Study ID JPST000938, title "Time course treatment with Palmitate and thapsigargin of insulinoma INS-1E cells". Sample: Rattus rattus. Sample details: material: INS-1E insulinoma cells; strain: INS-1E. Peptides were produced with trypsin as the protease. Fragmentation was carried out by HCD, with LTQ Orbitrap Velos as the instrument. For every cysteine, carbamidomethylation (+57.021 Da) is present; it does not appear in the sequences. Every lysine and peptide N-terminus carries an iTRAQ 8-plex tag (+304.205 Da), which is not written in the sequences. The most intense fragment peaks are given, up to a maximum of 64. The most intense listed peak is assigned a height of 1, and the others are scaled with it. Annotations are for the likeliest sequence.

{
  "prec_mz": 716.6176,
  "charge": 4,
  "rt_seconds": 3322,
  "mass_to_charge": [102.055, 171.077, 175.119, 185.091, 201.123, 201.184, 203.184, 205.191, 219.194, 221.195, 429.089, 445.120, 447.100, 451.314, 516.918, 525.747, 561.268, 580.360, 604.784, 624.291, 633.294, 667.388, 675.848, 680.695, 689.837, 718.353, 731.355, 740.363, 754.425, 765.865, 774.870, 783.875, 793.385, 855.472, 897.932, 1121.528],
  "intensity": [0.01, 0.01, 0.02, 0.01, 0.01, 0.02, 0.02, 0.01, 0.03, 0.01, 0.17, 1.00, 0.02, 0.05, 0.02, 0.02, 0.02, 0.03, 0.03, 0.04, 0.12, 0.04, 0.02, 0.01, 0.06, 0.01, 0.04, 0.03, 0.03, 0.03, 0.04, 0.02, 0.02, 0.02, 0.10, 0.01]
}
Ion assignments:
y1+ +K	451.314
y2+ +E	580.360
y3+ +S	667.388
y4+ +S	754.425
y5+ +T	855.472
b4+	793.385
b6++ +EQ	525.747
b7+ +A	1121.528
b7++	561.268
b8++ +S	604.784
b9++ +G	633.294
b10++ +L	689.837
b11++ +T	740.363
b12++ +S	783.875
b14++ +LD	897.932
b9-H2O++	624.291
b11-H2O++	731.355
b12-H2O++	774.870
imm E	102.055
Call: GRCDEQASGLTSLDLTTSSEK
Conf.: confident, 99%
Lower-ranked matches: nothing close
Mods: only the fixed ones
Theoretical neutral mass: 2862.4490 Da
Precursor error: -2.7 ppm
Bonds covered: 14 of 20
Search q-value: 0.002
Order taken from the database: G1-D4, E5-Q6, L13-D14, L15-T16